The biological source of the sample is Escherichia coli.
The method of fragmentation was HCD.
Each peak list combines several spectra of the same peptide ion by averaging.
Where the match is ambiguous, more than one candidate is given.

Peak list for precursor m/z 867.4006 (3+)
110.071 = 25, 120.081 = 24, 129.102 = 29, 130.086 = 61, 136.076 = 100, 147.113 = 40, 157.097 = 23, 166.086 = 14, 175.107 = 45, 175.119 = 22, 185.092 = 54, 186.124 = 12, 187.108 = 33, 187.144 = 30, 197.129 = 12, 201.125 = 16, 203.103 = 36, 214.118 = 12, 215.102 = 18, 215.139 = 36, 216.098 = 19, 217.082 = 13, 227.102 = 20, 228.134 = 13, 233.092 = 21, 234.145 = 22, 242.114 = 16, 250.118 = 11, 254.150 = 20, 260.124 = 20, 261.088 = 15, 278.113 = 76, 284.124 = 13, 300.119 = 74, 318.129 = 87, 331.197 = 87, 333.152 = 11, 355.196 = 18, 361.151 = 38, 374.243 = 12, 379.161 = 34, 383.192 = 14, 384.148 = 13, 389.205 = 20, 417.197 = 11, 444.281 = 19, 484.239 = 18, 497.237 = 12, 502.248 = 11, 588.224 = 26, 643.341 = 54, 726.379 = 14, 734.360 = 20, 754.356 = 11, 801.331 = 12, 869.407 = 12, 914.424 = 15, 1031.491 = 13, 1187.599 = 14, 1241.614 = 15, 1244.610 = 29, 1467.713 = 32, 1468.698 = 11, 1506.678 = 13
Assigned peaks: 147.113: y1; 374.243: y3; 643.341: y6; 203.103: b2; 318.129: b3; 417.197: b4; 129.102: y1-H2O; 130.086: y1-NH3; 185.092: b2-H2O; 300.119: b3-H2O; 175.107: a2; 389.205: a4; 242.114: internal-TGT-H2O; 260.124: internal-TGT; 284.124: internal-PEG; 383.192: internal-PEGV; 384.148: internal-PGDN; 497.237: internal-PGDNI
Call: TTDVTGTIELPEGVEM[Oxidation]VMPGDNIK plus a potassium ion in place of a proton (+37.956 Da), site not determined (70%); TTDVTGTIELPEGVEMVM[Oxidation]PGDNIK and a potassium ion in place of a proton (+37.956 Da), position not fixed by the fragments (20%)
The doubt is over which residue is modified.